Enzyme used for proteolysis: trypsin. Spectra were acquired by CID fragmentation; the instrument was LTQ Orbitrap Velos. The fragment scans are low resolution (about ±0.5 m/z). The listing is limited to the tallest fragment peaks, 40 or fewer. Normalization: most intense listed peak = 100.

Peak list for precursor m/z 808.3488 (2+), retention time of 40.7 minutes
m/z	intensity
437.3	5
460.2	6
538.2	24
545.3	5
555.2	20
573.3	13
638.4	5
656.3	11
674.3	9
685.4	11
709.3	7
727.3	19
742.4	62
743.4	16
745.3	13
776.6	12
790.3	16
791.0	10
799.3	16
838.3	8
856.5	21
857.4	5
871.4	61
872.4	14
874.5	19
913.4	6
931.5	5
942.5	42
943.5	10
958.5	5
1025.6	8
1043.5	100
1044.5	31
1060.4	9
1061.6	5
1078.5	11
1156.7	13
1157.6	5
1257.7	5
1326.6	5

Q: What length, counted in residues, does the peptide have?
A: It contains 15 residues.

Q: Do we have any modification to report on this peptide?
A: Yes: oxidation on M13.

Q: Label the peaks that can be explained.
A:
ion	m/z
y3	437.3
b5	460.2
y4	538.2
a6	545.3
b6-H2O	555.2
b6	573.3
b7-H2O	656.3
b7	674.3
y5	685.4
b8-H2O	727.3
y6	742.4
y6 isotope	743.4
b8	745.3
precursor-H2O 2+	799.3
b9-H2O	856.5
y7	871.4
y7 isotope	872.4
b9	874.5
b10-H2O	913.4
b10	931.5
y8	942.5
y8 isotope	943.5
y9-H2O	1025.6
y9	1043.5
y9 isotope	1044.5
b11-H2O	1060.4
b11-H2O isotope	1061.6
b11	1078.5
y10	1156.7
y10 isotope	1157.6
y11	1257.7
b13	1326.6

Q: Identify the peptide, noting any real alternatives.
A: GGEDTITAEGFTM[Oxidation]DR (prob. 99%)

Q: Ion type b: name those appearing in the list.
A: b5, b6, b7, b8, b9, b10, b11 and b13.

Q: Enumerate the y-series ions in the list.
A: y3, y4, y5, y6, y7, y8, y9, y10 and y11.

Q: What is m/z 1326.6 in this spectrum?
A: m/z 1326.6: b13, the first 13 residues (GGEDTITAEGFTM), charge 1+.

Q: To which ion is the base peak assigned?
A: Ion: y9. m/z: 1043.5. Corresponds to the last 9 residues (TAEGFTMDR), charge 1+.